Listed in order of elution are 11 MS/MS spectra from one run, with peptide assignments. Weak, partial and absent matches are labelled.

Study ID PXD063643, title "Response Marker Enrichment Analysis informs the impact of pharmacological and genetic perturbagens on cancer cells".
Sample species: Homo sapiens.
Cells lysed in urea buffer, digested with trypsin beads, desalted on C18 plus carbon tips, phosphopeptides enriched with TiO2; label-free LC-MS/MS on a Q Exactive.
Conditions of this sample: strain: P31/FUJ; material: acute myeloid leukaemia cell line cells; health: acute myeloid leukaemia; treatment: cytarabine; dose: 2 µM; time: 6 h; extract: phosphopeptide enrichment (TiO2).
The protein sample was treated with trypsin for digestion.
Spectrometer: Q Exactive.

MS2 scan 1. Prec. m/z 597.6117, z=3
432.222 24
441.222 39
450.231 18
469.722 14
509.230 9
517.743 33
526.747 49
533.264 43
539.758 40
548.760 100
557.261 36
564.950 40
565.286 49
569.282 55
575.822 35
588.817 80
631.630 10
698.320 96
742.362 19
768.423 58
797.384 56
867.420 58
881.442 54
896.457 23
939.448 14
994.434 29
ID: RPAS[Phospho]VSSSAAVEHEQR (0.50); or RPASVS[Phospho]SSAAVEHEQR (0.20); or RPASVSSS[Phospho]AAVEHEQR (0.10); or RPASVSS[Phospho]SAAVEHEQR (0.05)
Annotation (top candidate): 432.22 [y3], 548.76 [y10-NH3(2+)], 557.26 [y10(2+)], 564.95 [p-H3PO4(3+)], 565.29 [p-H3PO4(3+) isotope], 569.28 [y4], 698.32 [y5], 797.38 [y6], 896.46 [b10-H3PO4], 939.45 [y8], 994.43 [b10]

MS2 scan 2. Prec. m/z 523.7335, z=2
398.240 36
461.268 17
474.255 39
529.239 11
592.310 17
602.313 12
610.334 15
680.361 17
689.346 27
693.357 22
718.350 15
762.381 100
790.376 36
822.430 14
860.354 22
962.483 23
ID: SVS[Phospho]TMNLSK (0.95)
Elemental formula: C39H72N11O18PS
Cleavages seen: 4 of 8
Order taken from the database: S1-V2, N6-K9
Annotation: 461.27 [y4], 592.31 [y5], 693.36 [y6], 762.38 [y7-H3PO4], 860.35 [y7]

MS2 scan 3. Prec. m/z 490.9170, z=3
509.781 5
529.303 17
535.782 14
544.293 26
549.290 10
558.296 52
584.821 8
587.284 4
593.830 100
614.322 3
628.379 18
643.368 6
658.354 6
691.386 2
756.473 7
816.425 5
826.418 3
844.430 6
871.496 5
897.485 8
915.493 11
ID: SVVS[Phospho]FDKVKEPR (0.99)
Elemental formula: C62H104N17O22P
Cleavages seen: 5 of 11
Order taken from the database: S1-S4, K9-R12
Annotation: 509.78 [y8(2+)], 529.30 [y4], 544.29 [y9-H3PO4(2+)], 593.83 [y10-H3PO4(2+)], 628.38 [y5], 643.37 [y11-H3PO4(2+)], 756.47 [y6], 871.50 [y7]

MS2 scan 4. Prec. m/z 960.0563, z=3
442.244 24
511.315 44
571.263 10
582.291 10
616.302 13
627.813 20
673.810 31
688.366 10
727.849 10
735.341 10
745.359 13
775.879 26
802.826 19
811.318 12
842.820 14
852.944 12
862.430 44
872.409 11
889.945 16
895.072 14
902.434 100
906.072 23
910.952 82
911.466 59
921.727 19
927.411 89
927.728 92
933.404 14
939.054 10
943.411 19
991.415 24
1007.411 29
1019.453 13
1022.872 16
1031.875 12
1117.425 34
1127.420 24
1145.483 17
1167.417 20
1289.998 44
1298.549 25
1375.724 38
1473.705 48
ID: GRLDSSEM[Oxidation]DHSENEDY[Phospho]TMSSPLPGK (0.25); or GRLDSSEMDHS[Phospho]ENEDYTM[Oxidation]SSPLPGK (0.25); or GRLDSSEM[Oxidation]DHSENEDYT[Phospho]MSSPLPGK (0.20); or GRLDSSEM[Oxidation]DHSENEDYTMSS[Phospho]PLPGK (0.15); or none of these (0.15)
Annotation (top candidate): 442.24 [b4], 511.32 [y5], 616.30 [b6], 745.36 [b7], 927.41 [p-H3PO4(3+)], 943.41 [b9-CH4SO], 1007.41 [b9], 1022.87 [b17-H2O(2+)], 1031.88 [b17(2+)], 1127.42 [b10-NH3]

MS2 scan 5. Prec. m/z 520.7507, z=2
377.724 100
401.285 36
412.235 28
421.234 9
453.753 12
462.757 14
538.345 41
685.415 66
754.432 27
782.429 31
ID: TSS[Phospho]FHLLR (0.95)
Elemental formula: C43H70N13O15P
Cleavages seen: 3 of 7
Order taken from the database: T1-S3, L6-R8
Annotation: 377.72 [y6-H3PO4(2+)], 401.29 [y3], 421.23 [y7-H3PO4(2+)], 538.35 [y4], 685.42 [y5], 754.43 [y6-H3PO4]

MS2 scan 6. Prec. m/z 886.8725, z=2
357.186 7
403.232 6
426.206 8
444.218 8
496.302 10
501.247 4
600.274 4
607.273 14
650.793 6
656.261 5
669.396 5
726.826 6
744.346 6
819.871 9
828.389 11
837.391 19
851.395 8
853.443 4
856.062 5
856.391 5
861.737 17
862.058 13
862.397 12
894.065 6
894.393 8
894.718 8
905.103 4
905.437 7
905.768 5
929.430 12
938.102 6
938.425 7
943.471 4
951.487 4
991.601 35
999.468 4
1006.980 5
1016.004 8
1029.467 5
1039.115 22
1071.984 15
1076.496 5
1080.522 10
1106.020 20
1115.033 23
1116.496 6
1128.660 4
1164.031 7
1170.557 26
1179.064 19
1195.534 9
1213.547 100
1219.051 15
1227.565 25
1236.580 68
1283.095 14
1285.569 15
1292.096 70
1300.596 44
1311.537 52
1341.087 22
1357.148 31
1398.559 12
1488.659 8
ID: VSSTSPST[Phospho]GEHELSAGF (0.40); or VSSTSPSTGEHELS[Phospho]AGF (0.35); or VSSTSPS[Phospho]TGEHELSAGF (0.15)
Annotation (top candidate): 607.27 [y12-H3PO4(2+)], 650.79 [y13-H3PO4(2+)], 656.26 [y12(2+)], 726.83 [b15-H3PO4(2+)], 1029.47 [y10-H3PO4], 1116.50 [y11-H3PO4], 1213.55 [y12-H3PO4], 1300.60 [y13-H3PO4], 1311.54 [y12], 1398.56 [y13], 1488.66 [y15-H3PO4]

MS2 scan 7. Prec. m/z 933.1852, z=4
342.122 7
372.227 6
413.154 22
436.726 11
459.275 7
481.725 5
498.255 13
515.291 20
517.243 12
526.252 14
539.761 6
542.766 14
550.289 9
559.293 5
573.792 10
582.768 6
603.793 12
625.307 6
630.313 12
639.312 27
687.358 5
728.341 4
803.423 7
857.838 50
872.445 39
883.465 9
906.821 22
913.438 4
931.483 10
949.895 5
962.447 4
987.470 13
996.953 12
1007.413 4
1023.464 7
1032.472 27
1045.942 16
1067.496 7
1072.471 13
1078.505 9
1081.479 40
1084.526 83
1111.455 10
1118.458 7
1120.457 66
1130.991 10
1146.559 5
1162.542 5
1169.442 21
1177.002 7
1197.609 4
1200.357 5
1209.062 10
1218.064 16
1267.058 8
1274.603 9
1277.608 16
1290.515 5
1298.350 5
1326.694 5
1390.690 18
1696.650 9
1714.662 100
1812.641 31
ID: KYTLENKEEGS[Phospho]LSDTEADAVSGQLPDPTTNPSAGK (0.25); or KYTLENKEEGSLS[Phospho]DTEADAVSGQLPDPTTNPSAGK (0.25); or KYT[Phospho]LENKEEGSLSDTEADAVSGQLPDPTTNPSAGK (0.20); or KYTLENKEEGSLSDT[Phospho]EADAVSGQLPDPTTNPSAGK (0.10)
Annotation (top candidate): 436.73 [y9(2+)], 542.77 [y11(2+)], 872.45 [y9], 913.44 [y19(2+)], 987.47 [y10], 996.95 [b18-H3PO4(2+)], 1032.47 [y30(3+)], 1045.94 [b18(2+)], 1067.50 [y11-NH3], 1084.53 [y11], 1130.99 [b20(2+)], 1197.61 [y12], 1218.06 [b23-H3PO4(2+)], 1267.06 [b23(2+)], 1274.60 [b24-H3PO4(2+)]

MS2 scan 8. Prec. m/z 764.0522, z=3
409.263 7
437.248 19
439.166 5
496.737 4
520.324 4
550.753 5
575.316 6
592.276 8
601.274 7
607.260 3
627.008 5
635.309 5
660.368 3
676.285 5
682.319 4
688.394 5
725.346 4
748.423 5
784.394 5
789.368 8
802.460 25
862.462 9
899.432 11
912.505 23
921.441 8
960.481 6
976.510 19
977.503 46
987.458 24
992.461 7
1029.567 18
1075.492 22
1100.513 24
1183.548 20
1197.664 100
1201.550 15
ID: TRT[Phospho]PASINATPANINLADLTR (0.80); or T[Phospho]RTPASINATPANINLADLTR (0.05); or none of these (0.15)
Annotation (top candidate): 439.17 [b3], 496.74 [b9(2+)], 575.32 [y5], 607.26 [b5], 676.29 [b6-H2O], 688.39 [y6], 789.37 [b7-H2O], 992.46 [b9], 1029.57 [y9], 1075.49 [b10-H2O], 1197.66 [y11]

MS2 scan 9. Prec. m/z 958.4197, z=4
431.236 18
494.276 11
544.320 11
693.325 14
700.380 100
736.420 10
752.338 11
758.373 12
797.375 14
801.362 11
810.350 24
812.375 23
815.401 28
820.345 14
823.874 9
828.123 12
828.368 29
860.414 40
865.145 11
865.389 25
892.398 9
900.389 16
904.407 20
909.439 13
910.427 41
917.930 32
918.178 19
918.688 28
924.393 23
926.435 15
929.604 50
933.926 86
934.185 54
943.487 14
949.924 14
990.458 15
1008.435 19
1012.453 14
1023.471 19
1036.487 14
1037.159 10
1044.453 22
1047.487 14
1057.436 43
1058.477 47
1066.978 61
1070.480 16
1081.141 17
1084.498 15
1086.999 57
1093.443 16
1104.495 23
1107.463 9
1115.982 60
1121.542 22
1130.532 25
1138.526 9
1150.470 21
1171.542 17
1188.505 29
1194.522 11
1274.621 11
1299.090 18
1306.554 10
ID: LYFHS[Phospho]DTC[Carbamidomethyl]LPLRPQEM[Oxidation]EVDSEDEKDPEWLR (0.20); or LY[Phospho]FHSDTC[Carbamidomethyl]LPLRPQEM[Oxidation]EVDSEDEKDPEWLR (0.20); or LYFHSDTC[Carbamidomethyl]LPLRPQEM[Oxidation]EVDS[Phospho]EDEKDPEWLR (0.10); or LYFHSDT[Phospho]C[Carbamidomethyl]LPLRPQEM[Oxidation]EVDSEDEKDPEWLR (0.10); or none of these (0.40)
Annotation (top candidate): 693.33 [y11-H2O(2+)], 700.38 [y5], 815.40 [y6], 865.39 [y14-NH3(2+)], 933.93 [p-H3PO4(4+)], 934.19 [p-H3PO4(4+) isotope], 943.49 [y7], 1044.45 [b25(3+)], 1058.48 [b17-H3PO4(2+)], 1066.98 [y17-H2O(2+)], 1107.46 [b17(2+)], 1115.98 [y18-NH3(2+)], 1299.09 [y21-NH3(2+)]

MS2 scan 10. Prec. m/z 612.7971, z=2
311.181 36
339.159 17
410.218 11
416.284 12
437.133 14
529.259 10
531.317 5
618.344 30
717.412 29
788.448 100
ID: [Acetyl]-AS[Phospho]GVAVSDGVIK (0.90)
Elemental formula: C49H86N13O21P
Cleavages seen: 5 of 11
Order taken from the database: A1-V4, G9-K12
Annotation: 416.28 [y4], 531.32 [y5], 618.34 [y6], 717.41 [y7], 788.45 [y8]

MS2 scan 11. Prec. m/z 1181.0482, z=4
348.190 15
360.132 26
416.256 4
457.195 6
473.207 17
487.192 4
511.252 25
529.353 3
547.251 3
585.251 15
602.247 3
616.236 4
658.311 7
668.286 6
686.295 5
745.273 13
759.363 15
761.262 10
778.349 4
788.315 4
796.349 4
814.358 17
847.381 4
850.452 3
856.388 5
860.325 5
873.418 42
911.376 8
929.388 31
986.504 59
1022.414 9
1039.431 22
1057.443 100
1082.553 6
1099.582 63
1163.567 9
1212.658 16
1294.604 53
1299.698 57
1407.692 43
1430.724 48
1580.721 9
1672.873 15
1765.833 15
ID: [Acetyl]-PEETQTQDQPMEEEEVETFAFQAEIAQLMSLIINTFYSNK (0.90)
Elemental formula: C207H314N48O74S2
Cleavages seen: 10 of 39
Order taken from the database: P1-L28, S38-K40
Annotation: 348.19 [y3], 511.25 [y4], 658.31 [y5], 745.27 [PMEEEE internal], 759.36 [y6], 856.39 [y7-NH3], 873.42 [y7], 986.50 [y8], 1082.55 [y9-NH3], 1099.58 [y9], 1212.66 [y10], 1299.70 [y11], 1430.72 [y12]